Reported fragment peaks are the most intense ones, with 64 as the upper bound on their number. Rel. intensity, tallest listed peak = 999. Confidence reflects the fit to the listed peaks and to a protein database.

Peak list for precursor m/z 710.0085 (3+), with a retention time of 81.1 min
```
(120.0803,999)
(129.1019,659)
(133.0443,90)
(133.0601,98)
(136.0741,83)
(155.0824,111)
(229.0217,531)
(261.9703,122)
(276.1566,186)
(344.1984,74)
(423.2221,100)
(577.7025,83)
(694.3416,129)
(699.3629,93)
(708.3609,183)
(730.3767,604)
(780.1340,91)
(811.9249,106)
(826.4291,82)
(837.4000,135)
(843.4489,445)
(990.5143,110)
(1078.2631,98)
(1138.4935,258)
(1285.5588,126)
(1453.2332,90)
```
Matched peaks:
120.0803 Imm-F
730.3767 b7
843.4489 b8
1138.4935 y10
276.1566 y2
708.3609 y6
837.4000 y7
1285.5588 y11
990.5143 b9
423.2221 y3
826.4291 b8-NH3
Assignment: KVQSTADIFGDEEGDLFKE
Estimated probability: 0.90
Runners-up: none found
Mods: none
Formula: C93H142N22O35
Monoisotopic mass: 2127.0008 Da
Precursor mass error: +1.4 ppm
Intensity explained: 57%
Backbone bonds with an ion: 7 of 18
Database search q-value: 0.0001

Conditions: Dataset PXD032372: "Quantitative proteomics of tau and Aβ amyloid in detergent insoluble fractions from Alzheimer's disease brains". Sample organism: Homo sapiens. Recorded for this sample: material: frontal cortex; clinical group: Alzheimer's disease. Enzymatic digestion was performed using Lys-N. Precursors were fragmented using HCD; instrument: Orbitrap Eclipse.